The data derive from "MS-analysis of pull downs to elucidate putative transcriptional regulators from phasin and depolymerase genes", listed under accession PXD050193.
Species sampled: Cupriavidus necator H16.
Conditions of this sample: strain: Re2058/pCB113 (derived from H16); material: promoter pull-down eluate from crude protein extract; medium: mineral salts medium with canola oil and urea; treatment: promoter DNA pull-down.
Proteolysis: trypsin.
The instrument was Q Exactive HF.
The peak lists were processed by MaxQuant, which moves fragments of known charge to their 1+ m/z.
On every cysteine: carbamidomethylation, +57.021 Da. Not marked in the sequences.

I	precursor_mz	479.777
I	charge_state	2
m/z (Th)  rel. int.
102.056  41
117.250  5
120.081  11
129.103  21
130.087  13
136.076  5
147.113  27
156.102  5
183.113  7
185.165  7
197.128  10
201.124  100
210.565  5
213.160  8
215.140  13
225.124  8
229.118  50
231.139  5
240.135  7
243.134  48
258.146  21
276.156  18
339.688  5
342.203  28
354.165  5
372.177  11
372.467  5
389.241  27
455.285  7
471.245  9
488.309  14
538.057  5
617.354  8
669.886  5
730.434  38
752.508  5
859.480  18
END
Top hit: (+42.01)-ISVLIDEK (90%)
Explained intensity: 43%
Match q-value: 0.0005
Organism: Cupriavidus necator
Observed mass: 957.539 Da
Order taken from the database: I5-D6
Annotation:
147.113 → y(1) +K
276.156 → y(2) +E
617.354 → y(5) +LID
156.102 → b(1) +(+42.01)-I
243.134 → b(2) +S
342.203 → b(3) +V
455.285 → b(4) +L
129.103 → y(1)-H2O
130.087 → y(1)-NH3
258.146 → y(2)-H2O
225.124 → b(2)-H2O
215.140 → a(2)
471.245 → internal-LIDE
102.056 → immonium E